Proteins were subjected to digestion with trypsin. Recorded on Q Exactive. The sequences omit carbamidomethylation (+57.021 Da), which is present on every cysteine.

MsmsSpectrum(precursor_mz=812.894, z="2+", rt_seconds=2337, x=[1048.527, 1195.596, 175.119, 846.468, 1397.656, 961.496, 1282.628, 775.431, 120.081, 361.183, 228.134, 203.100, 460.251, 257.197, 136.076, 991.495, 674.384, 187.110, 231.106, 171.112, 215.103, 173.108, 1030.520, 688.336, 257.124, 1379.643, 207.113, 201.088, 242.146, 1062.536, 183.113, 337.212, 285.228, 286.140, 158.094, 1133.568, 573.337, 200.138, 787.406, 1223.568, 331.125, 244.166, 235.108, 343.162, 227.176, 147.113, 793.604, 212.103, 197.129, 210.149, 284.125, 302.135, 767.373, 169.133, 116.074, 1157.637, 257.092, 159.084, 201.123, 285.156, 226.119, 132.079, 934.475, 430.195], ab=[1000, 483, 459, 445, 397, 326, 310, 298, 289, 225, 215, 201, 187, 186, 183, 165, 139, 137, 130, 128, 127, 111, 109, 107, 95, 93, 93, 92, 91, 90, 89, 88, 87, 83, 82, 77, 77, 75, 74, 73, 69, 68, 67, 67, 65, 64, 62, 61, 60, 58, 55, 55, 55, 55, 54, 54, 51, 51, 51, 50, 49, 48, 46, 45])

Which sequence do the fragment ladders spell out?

The precursor at m/z 812.894, charge 2+, has a neutral mass of 1623.773 Da.

y-ion ladder, read starting at the C-terminus, from H2O plus a proton (19.018):
y1 175.119: +156.101 = R
y? 361.183: +186.064 = a gap, perhaps W, or A + D, or E + G
y? 460.251: +99.068 = V
y? 573.337: +113.086 = L/I
y? 674.384: +101.047 = T
y? 775.431: +101.047 = T
y? 846.468: +71.037 = A
y? 961.496: +115.028 = D
y? 1048.527: +87.031 = S
y? 1195.596: +147.069 = F
y? 1282.628: +87.032 = S
y? 1397.656: +115.028 = D
Taking the last y ion from MH+ leaves 227.12 = a gap, perhaps A + R, or L/I + N, or Q + V

b series, read from the N-terminus, starting from a proton (1.007):
b? 228.134: +227.127 = a gap, perhaps A + R, or L/I + N, or Q + V
b? 343.162: +115.028 = D
b? 430.195: +87.033 = S

Partial sequence: <227.127>DSFSDATTLV<186.064>R. I and L are not distinguished.

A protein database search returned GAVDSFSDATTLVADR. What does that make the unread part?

The gap of 227.127 is GAV, calculated 227.127.
The gap of 186.064 is AD, calculated 186.064.
Peptide mass: 1623.774 Da (calculated).

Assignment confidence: near certain
Ion assignments: y1 = 175.12; y3 = 361.18; y4 = 460.25; y5 = 573.34; y6 = 674.38; y7 = 775.43; y8 = 846.47; y9 = 961.50; y10 = 1048.53; y11 = 1195.60; y12 = 1282.63; y13 = 1397.66; b3 = 228.13; b4 = 343.16; b5 = 430.20; y1-NH3 = 158.09; y10-H2O = 1030.52; y13-H2O = 1379.64; a3 = 200.14; internal AV = 171.11; internal VD-CO = 187.11; internal SF-CO = 207.11; internal VD = 215.10; internal SF = 235.11; internal VDS-H2O = 284.13; internal AVD = 286.14; internal VDS = 302.14; immonium F = 120.08